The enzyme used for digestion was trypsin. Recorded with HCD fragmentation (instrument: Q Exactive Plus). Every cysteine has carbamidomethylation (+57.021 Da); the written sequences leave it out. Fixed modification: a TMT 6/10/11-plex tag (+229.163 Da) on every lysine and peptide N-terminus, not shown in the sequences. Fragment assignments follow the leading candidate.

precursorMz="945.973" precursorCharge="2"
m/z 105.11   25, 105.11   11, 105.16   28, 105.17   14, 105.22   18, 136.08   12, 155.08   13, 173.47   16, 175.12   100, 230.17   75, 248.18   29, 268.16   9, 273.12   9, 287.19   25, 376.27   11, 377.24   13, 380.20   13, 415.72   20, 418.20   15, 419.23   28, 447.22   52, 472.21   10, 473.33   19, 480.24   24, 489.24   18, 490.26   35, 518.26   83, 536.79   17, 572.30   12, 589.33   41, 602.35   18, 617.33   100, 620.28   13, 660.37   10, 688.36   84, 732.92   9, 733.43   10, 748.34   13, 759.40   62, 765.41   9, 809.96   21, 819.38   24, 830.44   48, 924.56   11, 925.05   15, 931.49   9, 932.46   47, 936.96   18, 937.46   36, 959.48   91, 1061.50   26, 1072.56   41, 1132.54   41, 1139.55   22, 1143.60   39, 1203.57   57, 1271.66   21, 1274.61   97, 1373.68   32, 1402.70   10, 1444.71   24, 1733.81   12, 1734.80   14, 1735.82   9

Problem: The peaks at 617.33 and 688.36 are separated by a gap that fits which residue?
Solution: Subtraction gives 71.03, which matches the residue mass of alanine (A) (71.04).

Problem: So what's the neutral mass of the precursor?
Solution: Using (m/z − 1.00728) × 2, the mass is 1889.931 Da.

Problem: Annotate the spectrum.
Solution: {"175.12": "y1 +R", "418.20": "y4 +GAD", "489.24": "y5 +A", "620.28": "y6 +M", "748.34": "y7 +Q", "819.38": "y8 +A", "932.46": "y9 +L", "1061.50": "y10 +E", "1132.54": "y11 +A", "1203.57": "y12 +A", "1274.61": "y13 +A", "1373.68": "y14 +V", "1444.71": "y15 +A", "287.19": "b1 +G", "447.22": "b2 +C", "518.26": "b3 +A", "617.33": "b4 +V", "688.36": "b5 +A", "759.40": "b6 +A", "830.44": "b7 +A", "959.48": "b8 +E", "1072.56": "b9 +L", "1143.60": "b10 +A", "1271.66": "b11 +Q", "1402.70": "b12 +M", "273.12": "y2-NH3", "472.21": "y5-NH3", "419.23": "a2", "490.26": "a3", "589.33": "a4", "660.37": "a5", "931.49": "a8", "936.96": "precursor-H2O 2+", "937.46": "precursor-NH3 2+", "230.17": "intact tag"}

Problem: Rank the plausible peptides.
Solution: {"GCAVAAAELAQMAGADR": 0.99}